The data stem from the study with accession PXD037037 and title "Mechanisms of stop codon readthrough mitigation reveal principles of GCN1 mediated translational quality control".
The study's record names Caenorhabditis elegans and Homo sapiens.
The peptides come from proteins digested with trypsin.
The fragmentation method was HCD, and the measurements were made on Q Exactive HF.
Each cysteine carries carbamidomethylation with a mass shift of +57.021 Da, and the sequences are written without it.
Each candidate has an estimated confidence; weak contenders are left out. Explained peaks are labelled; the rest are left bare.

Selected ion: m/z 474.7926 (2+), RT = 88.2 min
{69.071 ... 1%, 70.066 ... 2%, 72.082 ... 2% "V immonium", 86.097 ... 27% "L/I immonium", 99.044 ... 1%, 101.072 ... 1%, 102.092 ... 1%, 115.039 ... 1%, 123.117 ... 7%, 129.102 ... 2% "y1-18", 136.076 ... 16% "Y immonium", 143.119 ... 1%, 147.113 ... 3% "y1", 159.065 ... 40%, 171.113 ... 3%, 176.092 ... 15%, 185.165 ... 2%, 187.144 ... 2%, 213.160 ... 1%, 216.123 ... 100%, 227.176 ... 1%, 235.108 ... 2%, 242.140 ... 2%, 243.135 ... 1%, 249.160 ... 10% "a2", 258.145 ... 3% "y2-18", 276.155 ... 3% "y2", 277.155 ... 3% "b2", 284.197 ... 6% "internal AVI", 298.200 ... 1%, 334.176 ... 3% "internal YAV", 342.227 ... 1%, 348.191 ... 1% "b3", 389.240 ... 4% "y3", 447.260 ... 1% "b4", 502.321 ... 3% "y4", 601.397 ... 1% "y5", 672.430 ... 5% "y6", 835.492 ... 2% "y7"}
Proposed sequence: IYAVIIEK [high, 99%]
Precursor error: +1.6 ppm; Intensity explained: 34%; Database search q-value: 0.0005; Species: Caenorhabditis elegans; Precursor neutral mass: 947.571 Da; Residues whose order the peaks leave open: none